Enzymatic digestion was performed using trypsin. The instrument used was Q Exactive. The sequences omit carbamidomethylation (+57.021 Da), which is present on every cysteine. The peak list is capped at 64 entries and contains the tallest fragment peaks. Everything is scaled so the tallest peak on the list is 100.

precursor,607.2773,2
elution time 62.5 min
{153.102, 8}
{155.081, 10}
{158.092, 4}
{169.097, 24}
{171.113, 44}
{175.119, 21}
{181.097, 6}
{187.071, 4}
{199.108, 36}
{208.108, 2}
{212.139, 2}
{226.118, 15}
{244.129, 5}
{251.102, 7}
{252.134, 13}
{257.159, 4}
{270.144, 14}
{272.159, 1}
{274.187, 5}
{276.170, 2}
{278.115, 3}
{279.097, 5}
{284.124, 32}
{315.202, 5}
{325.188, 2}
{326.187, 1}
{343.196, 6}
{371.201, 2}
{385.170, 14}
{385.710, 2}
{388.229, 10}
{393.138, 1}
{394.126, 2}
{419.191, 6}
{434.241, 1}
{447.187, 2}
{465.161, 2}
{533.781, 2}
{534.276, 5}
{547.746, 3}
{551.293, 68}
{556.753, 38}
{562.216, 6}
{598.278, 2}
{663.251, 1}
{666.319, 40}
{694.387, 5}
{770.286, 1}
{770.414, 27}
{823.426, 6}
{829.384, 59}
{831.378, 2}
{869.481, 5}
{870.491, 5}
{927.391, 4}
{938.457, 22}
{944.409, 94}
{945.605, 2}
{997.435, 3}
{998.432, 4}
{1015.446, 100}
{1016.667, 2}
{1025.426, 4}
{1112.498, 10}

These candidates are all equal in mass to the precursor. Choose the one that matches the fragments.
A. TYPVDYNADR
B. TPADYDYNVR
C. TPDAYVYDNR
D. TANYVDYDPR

B.

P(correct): 99%
Interpreted peaks: 175.119 (y(1)+), 274.187 (y(2)+), 388.229 (y(3)+), 551.293 (y(4)+), 666.319 (y(5)+), 829.384 (y(6)+), 944.409 (y(7)+), 1015.446 (y(8)+), 1112.498 (y(9)+), 556.753 (y(9)++), 199.108 (b(2)+), 270.144 (b(3)+), 385.170 (b(4)+), 158.092 (y(1)-NH3+), 257.159 (y(2)-NH3+), 371.201 (y(3)-NH3+), 927.391 (y(7)-NH3+), 997.435 (y(8)-H2O+), 547.746 (y(9)-H2O++), 181.097 (b(2)-H2O+), 252.134 (b(3)-H2O+), 171.113 (a(2)+), 169.097 (internal PA), 187.071 (internal AD), 251.102 (internal DY-CO), 278.115 (internal YN), 279.097 (internal DY), 284.124 (internal PAD), 393.138 (internal DYN), 394.126 (internal DYD), 447.187 (internal PADY), 465.161 (internal ADYD), 562.216 (internal PADYD), 998.432 (y(8)-H2O+ 13C)
Another precursor seems to contribute: ATAVVPAGAEAVR (2+), giving 244.129 (b(3)+), 343.196 (b(4)+), 770.414 (y(8)+), 869.481 (y(9)+)